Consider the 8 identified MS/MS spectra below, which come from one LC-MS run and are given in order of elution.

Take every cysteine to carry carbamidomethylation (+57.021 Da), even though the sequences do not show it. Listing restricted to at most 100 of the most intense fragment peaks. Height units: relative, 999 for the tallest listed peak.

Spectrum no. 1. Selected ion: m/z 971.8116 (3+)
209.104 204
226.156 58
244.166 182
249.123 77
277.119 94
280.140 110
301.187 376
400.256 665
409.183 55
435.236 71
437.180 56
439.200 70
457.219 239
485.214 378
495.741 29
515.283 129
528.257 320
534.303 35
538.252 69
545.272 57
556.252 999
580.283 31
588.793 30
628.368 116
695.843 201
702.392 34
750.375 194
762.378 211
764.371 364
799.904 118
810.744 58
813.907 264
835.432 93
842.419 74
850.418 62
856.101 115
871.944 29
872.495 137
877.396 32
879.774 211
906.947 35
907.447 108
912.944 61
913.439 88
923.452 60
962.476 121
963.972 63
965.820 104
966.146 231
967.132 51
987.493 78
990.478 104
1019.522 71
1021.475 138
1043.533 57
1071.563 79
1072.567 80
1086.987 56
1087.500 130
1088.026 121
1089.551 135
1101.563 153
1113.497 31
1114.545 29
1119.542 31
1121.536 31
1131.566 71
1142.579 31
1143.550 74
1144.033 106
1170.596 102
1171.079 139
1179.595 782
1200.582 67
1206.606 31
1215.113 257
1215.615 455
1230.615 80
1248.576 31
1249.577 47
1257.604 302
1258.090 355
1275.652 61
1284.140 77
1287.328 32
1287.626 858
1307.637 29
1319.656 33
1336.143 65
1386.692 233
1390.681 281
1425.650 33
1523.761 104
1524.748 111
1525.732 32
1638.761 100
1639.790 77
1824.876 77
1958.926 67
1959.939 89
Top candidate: FEAHAPSHIVSVDHVGENDMILDVGPK
Match probability: 99%
Runners-up: none
Share of listed intensity explained: 79%
From protein: Phosphoglycerate kinase (pgk, A0A3G8M6X9)
Labelled peaks:
  244.17 y2
  301.19 y3
  400.26 y4
  515.28 y5
  628.37 y6
  872.50 y8
  1101.56 y10
  1230.62 y11
  1287.63 y12
  1386.69 y13
  1523.76 y14
  762.38 y14++
  1638.76 y15
  1824.88 y17
  912.94 y17++
  962.48 y18++
  1179.60 y22++
  1215.11 y23++
  856.10 y24+++
  879.77 y25+++
  277.12 b2
  485.21 b4
  556.25 b5
  877.40 b8
  439.20 b8++
  990.48 b9
  495.74 b9++
  1089.55 b10
  545.27 b10++
  588.79 b11++
  1275.65 b12
  1390.68 b13
  695.84 b13++
  764.37 b14++
  813.91 b15++
  842.42 b16++
  906.95 b17++
  963.97 b18++
  1021.48 b19++
  1086.99 b20++
  1143.55 b21++
  1257.60 b23++
  226.16 y2-H2O
  1170.60 y22-H2O++
  1171.08 y22-NH3++
  1206.61 y23-NH3++
  1248.58 b23-H2O++
  249.12 a2
  457.22 a4
  528.26 a5
  965.82 precursor-H2O+++
  966.15 precursor-NH3+++
  209.10 int. AH
  280.14 int. AHA
  409.18 int. EAHA
  435.24 int. PSHI
  534.30 int. PSHIV
  913.44 y17++ isotope
  1215.62 y23++ isotope

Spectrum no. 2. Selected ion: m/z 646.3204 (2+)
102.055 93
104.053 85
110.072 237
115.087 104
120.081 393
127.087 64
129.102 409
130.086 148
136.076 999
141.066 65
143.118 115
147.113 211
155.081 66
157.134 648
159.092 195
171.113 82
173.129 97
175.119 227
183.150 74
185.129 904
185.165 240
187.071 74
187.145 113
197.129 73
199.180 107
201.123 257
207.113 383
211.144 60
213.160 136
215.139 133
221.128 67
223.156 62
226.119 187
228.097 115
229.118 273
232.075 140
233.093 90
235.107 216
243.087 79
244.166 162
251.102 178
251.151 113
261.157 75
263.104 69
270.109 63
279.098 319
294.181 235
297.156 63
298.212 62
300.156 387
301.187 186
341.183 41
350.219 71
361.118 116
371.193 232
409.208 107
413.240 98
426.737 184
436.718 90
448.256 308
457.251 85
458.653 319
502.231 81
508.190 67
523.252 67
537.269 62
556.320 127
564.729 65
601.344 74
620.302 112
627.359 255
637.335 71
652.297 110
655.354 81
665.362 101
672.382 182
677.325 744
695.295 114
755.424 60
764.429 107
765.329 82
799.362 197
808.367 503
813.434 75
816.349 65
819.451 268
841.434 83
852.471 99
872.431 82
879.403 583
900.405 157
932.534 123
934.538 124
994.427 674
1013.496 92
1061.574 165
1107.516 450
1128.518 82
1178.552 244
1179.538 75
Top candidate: IALDAMGGDFGPK
Match probability: 99%
Runners-up: none
Share of listed intensity explained: 42%
From protein: Phosphate acyltransferase (plsX, A0ABX6EDW7)
Labelled peaks:
  147.11 y1
  244.17 y2
  301.19 y3
  448.26 y4
  620.30 y6
  677.33 y7
  808.37 y8
  879.40 y9
  994.43 y10
  1107.52 y11
  1178.55 y12
  185.13 b2
  298.21 b3
  413.24 b4
  129.10 y1-H2O
  130.09 y1-NH3
  157.13 a2
  300.16 int. ALD
  361.12 int. MGGD
  371.19 int. ALDA
  104.05 imm(M)
  120.08 imm(F)

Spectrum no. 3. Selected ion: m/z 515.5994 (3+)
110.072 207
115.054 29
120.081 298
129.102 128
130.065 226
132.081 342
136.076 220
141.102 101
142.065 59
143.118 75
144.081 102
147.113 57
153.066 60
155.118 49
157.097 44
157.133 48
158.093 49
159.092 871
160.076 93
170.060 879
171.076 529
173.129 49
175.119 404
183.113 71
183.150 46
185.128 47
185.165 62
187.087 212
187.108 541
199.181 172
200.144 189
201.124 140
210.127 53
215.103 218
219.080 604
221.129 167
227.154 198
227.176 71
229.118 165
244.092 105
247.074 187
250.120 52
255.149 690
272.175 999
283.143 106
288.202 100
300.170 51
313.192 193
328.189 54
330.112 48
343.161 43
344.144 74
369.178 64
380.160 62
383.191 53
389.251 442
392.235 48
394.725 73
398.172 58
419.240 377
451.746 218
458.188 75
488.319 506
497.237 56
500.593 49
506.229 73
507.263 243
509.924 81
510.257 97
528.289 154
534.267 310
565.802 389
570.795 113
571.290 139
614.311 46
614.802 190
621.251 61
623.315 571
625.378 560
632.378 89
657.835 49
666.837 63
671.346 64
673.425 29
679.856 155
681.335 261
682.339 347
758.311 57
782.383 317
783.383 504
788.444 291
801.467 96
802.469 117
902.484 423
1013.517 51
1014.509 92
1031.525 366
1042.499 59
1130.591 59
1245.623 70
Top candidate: WIDVENYHVTLR
Match probability: 99%
Runners-up: none
Share of listed intensity explained: 50%
From protein: RNA 2',3'-cyclic phosphodiesterase (thpR, A0A3G8M4X6)
Labelled peaks:
  175.12 y1
  288.20 y2
  389.25 y3
  488.32 y4
  625.38 y5
  313.19 y5++
  788.44 y6
  394.73 y6++
  902.48 y7
  451.75 y7++
  1031.53 y8
  1130.59 y9
  565.80 y9++
  1245.62 y10
  623.32 y10++
  679.86 y11++
  300.17 b2
  158.09 y1-NH3
  1013.52 y8-H2O
  1014.51 y8-NH3
  507.26 y8-H2O++
  614.31 y10-H2O++
  614.80 y10-NH3++
  671.35 y11-NH3++
  272.18 a2
  509.92 precursor-NH3+++
  173.13 int. VT-CO
  183.11 int. VT-H2O
  187.11 int. DV-CO
  201.12 int. VT
  215.10 int. DV
  229.12 int. ID
  244.09 int. EN
  328.19 int. IDV
  343.16 int. VEN
  344.14 int. DVE
  458.19 int. DVEN
  110.07 imm(H)
  136.08 imm(Y)
  159.09 imm(W)
  510.26 precursor-NH3+++ isotope

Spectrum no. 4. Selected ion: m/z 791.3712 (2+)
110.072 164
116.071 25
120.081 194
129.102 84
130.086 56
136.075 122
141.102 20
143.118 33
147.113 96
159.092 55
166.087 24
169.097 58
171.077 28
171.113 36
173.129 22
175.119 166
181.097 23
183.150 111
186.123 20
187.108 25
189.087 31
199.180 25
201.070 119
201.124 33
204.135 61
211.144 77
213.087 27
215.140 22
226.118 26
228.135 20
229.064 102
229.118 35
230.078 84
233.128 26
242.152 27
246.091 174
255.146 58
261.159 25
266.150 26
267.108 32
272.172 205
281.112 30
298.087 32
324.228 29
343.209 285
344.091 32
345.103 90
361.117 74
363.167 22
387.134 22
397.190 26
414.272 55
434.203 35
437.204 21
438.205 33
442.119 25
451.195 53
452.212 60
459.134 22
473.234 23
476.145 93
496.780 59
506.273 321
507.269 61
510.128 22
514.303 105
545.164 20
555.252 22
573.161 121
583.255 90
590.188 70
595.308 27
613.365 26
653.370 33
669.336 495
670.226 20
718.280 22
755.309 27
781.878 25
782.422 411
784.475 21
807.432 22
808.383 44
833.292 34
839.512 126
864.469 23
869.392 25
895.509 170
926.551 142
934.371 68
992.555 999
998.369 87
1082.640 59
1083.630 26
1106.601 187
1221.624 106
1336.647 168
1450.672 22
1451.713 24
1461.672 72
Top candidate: MNDDNPILYYAPR
Match probability: 99%
Runners-up: none
Share of listed intensity explained: 61%
Labelled peaks:
  175.12 y1
  272.17 y2
  343.21 y3
  506.27 y4
  669.34 y5
  782.42 y6
  895.51 y7
  992.56 y8
  496.78 y8++
  1106.60 y9
  1221.62 y10
  1336.65 y11
  246.09 b2
  361.12 b3
  476.15 b4
  590.19 b5
  255.15 y2-NH3
  229.06 b2-NH3
  344.09 b3-NH3
  573.16 b5-NH3
  141.10 int. AP-CO
  169.10 int. AP
  183.15 int. PI-CO
  211.14 int. PI
  230.08 int. ND
  324.23 int. PIL
  345.10 int. NDD
  136.08 imm(Y)

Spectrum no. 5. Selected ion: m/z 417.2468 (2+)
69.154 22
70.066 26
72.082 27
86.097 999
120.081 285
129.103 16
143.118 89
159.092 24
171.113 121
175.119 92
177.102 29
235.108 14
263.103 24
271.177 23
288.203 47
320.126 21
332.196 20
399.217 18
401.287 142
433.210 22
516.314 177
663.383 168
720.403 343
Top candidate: LGFDILR
Match probability: 99%
Runners-up: none
Share of listed intensity explained: 94%
Labelled peaks:
  175.12 y1
  288.20 y2
  401.29 y3
  516.31 y4
  663.38 y5
  332.20 y5++
  720.40 y6
  171.11 b2
  433.21 b4
  271.18 y2-NH3
  143.12 a2
  235.11 int. FD-CO
  263.10 int. FD
  320.13 int. GFD
  86.10 imm(L/I)
  120.08 imm(F)

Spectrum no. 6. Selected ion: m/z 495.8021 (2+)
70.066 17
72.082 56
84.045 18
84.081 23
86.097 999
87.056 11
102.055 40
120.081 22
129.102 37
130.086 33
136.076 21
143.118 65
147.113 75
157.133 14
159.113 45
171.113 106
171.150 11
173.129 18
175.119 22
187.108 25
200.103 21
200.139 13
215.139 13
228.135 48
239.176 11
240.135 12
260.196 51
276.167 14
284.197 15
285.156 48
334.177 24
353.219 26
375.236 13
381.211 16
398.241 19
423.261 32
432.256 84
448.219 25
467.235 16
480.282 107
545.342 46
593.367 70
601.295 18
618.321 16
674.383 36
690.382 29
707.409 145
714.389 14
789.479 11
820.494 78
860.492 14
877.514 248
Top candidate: LGLNLGYLK
Match probability: 99%
Runners-up: none
Share of listed intensity explained: 79%
Labelled peaks:
  147.11 y1
  260.20 y2
  423.26 y3
  480.28 y4
  593.37 y5
  707.41 y6
  820.49 y7
  877.51 y8
  171.11 b2
  284.20 b3
  398.24 b4
  129.10 y1-H2O
  130.09 y1-NH3
  690.38 y6-NH3
  860.49 y8-NH3
  381.21 b4-NH3
  714.39 b7-NH3
  143.12 a2
  200.14 int. LN-CO
  228.14 int. LN
  285.16 int. GLN
  334.18 int. LGY
  448.22 int. NLGY
  84.08 imm(K-NH3)
  86.10 imm(L/I)
  87.06 imm(N)
  136.08 imm(Y)

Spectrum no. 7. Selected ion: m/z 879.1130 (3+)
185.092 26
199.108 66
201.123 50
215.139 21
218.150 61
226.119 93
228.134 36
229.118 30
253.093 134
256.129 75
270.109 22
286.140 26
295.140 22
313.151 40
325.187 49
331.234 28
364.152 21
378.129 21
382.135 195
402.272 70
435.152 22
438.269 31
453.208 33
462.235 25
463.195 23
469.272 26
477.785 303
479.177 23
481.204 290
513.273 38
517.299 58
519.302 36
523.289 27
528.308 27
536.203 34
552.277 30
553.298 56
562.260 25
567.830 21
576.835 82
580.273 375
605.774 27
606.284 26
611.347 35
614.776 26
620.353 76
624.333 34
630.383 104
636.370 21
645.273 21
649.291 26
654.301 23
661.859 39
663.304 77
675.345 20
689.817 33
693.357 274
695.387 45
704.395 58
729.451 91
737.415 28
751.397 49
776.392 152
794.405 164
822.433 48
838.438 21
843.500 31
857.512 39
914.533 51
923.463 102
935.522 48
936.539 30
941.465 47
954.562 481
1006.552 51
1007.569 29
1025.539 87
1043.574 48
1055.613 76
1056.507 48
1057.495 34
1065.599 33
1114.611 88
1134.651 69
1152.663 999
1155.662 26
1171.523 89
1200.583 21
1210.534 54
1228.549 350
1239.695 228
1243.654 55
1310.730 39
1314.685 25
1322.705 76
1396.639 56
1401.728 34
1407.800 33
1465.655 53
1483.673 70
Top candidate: DHEVVLTFDDGPASPTPQVLDALAK
Match probability: 99%
Runners-up: none
Share of listed intensity explained: 86%
Labelled peaks:
  218.15 y2
  331.23 y3
  402.27 y4
  517.30 y5
  630.38 y6
  729.45 y7
  857.51 y8
  954.56 y9
  477.79 y9++
  1055.61 y10
  528.31 y10++
  1152.66 y11
  576.84 y11++
  1239.70 y12
  620.35 y12++
  1310.73 y13
  704.40 y14++
  253.09 b2
  382.14 b3
  481.20 b4
  580.27 b5
  693.36 b6
  794.41 b7
  941.47 b8
  1056.51 b9
  1171.52 b10
  1228.55 b11
  614.78 b11++
  663.30 b12++
  1396.64 b13
  1483.67 b14
  201.12 y2-NH3
  469.27 y9-NH3++
  519.30 y10-H2O++
  1134.65 y11-H2O
  567.83 y11-H2O++
  611.35 y12-H2O++
  695.39 y14-H2O++
  463.20 b4-H2O
  562.26 b5-H2O
  675.35 b6-H2O
  776.39 b7-H2O
  923.46 b8-H2O
  462.24 b8-H2O++
  1210.53 b11-H2O
  605.77 b11-H2O++
  654.30 b12-H2O++
  689.82 b13-H2O++
  1465.66 b14-H2O
  1200.58 b23-H2O++
  453.21 a4
  552.28 a5
  185.09 int. SP
  199.11 int. PT
  215.14 int. LT
  226.12 int. PQ
  228.13 int. QV
  229.12 int. EV
  256.13 int. PAS
  270.11 int. DGP
  286.14 int. SPT
  313.15 int. GPAS
  325.19 int. PQV
  364.15 int. TFD
  378.13 int. FDD
  435.15 int. FDDG
  438.27 int. PQVL
  479.18 int. TFDD
  523.29 int. PTPQV
  553.30 int. PQVLD
  624.33 int. PQVLDA
  636.37 int. PTPQVL

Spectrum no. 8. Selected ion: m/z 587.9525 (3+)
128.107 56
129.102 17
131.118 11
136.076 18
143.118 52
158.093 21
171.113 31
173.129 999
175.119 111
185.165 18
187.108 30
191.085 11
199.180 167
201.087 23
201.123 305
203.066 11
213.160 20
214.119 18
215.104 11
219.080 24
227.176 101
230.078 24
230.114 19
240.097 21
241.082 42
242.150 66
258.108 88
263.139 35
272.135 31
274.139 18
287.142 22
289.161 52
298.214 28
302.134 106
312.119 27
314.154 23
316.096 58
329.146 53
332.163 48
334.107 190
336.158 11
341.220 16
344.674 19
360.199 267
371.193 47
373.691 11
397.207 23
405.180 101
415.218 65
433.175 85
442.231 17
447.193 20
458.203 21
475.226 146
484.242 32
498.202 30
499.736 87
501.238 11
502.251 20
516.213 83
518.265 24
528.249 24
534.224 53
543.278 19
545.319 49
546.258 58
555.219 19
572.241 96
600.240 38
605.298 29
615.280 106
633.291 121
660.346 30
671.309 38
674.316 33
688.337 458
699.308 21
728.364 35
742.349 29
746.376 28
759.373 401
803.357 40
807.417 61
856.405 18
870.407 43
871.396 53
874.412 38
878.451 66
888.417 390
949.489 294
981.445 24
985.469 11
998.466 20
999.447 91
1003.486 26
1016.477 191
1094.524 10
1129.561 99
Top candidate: SIMSDVLQEAVNDANR
Match probability: 99%
Runners-up: none
Share of listed intensity explained: 77%
From protein: Trigger factor (tig, A0A3G8M2I2)
Labelled peaks:
  175.12 y1
  289.16 y2
  360.20 y3
  475.23 y4
  688.34 y6
  344.67 y6++
  759.37 y7
  888.42 y8
  1016.48 y9
  1129.56 y10
  201.12 b2
  332.16 b3
  534.22 b5
  633.29 b6
  746.38 b7
  158.09 y1-NH3
  272.14 y2-NH3
  458.20 y4-NH3
  572.24 y5-NH3
  671.31 y6-NH3
  336.16 y6-NH3++
  742.35 y7-NH3
  870.41 y8-H2O
  871.40 y8-NH3
  998.47 y9-H2O
  999.45 y9-NH3
  499.74 y9-H2O++
  314.15 b3-H2O
  516.21 b5-H2O
  615.28 b6-H2O
  728.36 b7-H2O
  985.47 b9-H2O
  173.13 a2
  605.30 a6
  143.12 int. AV-CO
  171.11 int. AV
  185.17 int. VL-CO
  187.11 int. DV-CO
  191.09 int. MS-CO
  201.09 int. EA
  203.07 int. SD
  213.16 int. VL
  214.12 int. VN
  215.10 int. DV
  219.08 int. MS
  230.08 int. ND
  230.11 int. QE-CO
  240.10 int. QE-H2O
  242.15 int. LQ
  258.11 int. QE
  302.13 int. SDV
  316.10 int. MSD-H2O
  329.15 int. QEA
  334.11 int. MSD
  341.22 int. VLQ
  371.19 int. LQE
  415.22 int. SDVL
  433.18 int. MSDV
  442.23 int. LQEA
  447.19 int. IMSD

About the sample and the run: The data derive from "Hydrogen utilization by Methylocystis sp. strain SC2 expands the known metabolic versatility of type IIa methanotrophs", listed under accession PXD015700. Source organism: Methylocystis hydrogenophila. Conditions of this sample: strain: SC2; material: cells. Digestion protease: trypsin. MS used: Q Exactive.